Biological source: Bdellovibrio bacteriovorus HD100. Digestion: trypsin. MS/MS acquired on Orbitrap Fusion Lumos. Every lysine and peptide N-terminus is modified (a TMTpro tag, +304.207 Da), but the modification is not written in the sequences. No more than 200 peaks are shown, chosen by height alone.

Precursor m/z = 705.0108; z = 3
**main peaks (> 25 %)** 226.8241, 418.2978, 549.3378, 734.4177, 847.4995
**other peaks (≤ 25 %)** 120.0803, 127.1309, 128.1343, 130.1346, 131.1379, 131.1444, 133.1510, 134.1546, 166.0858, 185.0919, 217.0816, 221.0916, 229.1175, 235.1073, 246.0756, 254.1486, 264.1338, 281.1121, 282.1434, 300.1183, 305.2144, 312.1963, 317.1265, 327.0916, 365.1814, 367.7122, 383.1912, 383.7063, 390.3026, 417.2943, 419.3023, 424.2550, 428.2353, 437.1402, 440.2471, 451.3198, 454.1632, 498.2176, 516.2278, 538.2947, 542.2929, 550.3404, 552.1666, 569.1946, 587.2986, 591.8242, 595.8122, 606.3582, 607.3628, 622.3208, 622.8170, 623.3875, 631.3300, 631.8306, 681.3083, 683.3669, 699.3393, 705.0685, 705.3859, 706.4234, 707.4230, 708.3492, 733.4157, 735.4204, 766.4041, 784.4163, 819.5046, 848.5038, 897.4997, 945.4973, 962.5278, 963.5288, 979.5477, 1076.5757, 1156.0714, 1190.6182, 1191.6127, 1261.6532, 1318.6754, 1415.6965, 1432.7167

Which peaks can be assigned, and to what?
166.0858: y1 +F, 281.1121: y2 +D, 681.3083: y6, 418.2978: b1 +I, 549.3378: b2 +M, 606.3582: b3 +G, 734.4177: b4 +Q, 847.4995: b5 +I, 962.5278: b6 +D, 1076.5757: b7 +N, 1190.6182: b8 +N, 1261.6532: b9 +A, 1318.6754: b10 +G, 1432.7167: b11 +N, 945.4973: b6-NH3, 1415.6965: b11-NH3, 390.3026: a1, 706.4234: a4, 819.5046: a5, 699.3393: parent-NH3+++, 217.0816: TD internal, 229.1175: ID internal, 317.1265: MGQ internal, 516.2278: PTTTD internal, 120.0803: imm. F, 305.2144: intact tag, 127.1309: tag reporter, 128.1343: tag reporter, 130.1346: tag reporter, 131.1379: tag reporter, 131.1444: tag reporter, 133.1510: tag reporter, 134.1546: tag reporter, 419.3023: b1 isotope, 550.3404: b2 isotope, 607.3628: b3 isotope, 707.4230: a4 isotope, 735.4204: b4 isotope, 848.5038: b5 isotope, 963.5288: b6 isotope, 1191.6127: b8 isotope

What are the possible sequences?
#1 IMGQIDNNAGNPTTTDF, 0.99